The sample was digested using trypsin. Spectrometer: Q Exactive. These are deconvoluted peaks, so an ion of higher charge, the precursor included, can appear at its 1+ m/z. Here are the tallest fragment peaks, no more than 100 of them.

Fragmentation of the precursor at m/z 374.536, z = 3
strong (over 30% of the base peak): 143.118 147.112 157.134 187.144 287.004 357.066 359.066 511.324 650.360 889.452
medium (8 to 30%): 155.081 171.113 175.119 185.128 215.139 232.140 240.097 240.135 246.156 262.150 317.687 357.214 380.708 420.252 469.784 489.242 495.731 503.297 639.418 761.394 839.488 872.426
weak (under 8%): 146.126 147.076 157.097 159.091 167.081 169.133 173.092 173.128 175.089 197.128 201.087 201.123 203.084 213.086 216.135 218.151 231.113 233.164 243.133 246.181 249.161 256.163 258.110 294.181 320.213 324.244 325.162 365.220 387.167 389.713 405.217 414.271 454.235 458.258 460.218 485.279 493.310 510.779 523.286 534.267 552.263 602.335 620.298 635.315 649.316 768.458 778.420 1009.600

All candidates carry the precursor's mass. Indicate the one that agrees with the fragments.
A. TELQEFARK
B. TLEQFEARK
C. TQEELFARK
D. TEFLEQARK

Choice B (TLEQFEARK). Matched b and y ions per candidate: 5 for A, 8 for B, 2 for C and 3 for D.

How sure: very high
What each peak is: 147.112 y1 | 503.297 y4 | 650.360 y5 | 778.420 y6 | 389.713 y6++ | 454.235 y7++ | 510.779 y8++ | 215.139 b2 | 485.279 y4-H2O | 761.394 y6-NH3 | 380.708 y6-H2O++ | 889.452 y7-H2O | 197.128 b2-H2O | 187.144 a2